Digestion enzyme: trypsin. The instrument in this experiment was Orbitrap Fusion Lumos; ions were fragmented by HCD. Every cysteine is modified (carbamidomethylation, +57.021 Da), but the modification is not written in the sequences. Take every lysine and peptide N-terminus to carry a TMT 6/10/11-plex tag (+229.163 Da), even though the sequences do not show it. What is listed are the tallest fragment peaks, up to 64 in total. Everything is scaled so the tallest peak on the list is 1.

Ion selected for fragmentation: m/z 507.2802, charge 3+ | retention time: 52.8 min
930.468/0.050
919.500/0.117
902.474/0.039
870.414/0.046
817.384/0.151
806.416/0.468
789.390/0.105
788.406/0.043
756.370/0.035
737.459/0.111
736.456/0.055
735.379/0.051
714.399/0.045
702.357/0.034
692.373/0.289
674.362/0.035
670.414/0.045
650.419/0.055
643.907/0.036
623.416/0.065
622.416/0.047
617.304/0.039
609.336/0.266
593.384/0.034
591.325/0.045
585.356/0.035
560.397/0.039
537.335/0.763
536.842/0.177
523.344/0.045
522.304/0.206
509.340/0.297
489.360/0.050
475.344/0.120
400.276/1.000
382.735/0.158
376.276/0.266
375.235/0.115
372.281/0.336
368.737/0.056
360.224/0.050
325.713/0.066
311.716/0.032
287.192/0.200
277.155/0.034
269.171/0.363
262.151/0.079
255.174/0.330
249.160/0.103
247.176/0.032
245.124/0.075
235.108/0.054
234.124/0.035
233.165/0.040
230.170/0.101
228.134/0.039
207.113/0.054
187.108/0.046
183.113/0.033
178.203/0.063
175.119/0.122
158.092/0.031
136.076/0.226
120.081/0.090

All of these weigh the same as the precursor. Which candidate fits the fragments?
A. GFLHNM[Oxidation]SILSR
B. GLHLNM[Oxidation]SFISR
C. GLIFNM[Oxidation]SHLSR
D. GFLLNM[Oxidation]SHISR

B, namely GLHLNM[Oxidation]SFISR. Matching b and y ions: 4 for A, 14 for B, 5 for C and 4 for D.

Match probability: 99%
Fragment assignments: 400.276 (b2), 537.335 (b3), 806.416 (y7-CH4SO), 269.171 (b3^2+), 372.281 (a2), 509.340 (a3), 692.373 (y6-CH4SO), 609.336 (y5), 522.304 (y4), 287.192 (b1), 382.735 (b5^2+), 175.119 (y1), 919.500 (y8-CH4SO), 375.235 (y3), 230.170 (tag ion), 120.081 (F immonium), 262.151 (y2), 245.124 (y2-NH3), 325.713 (b4^2+), 650.419 (b4), 235.108 (internal SF), 207.113 (internal SF-CO), 870.414 (y7), 591.325 (y5-H2O), 228.134 (internal LN), 756.370 (y6), 158.092 (y1-NH3)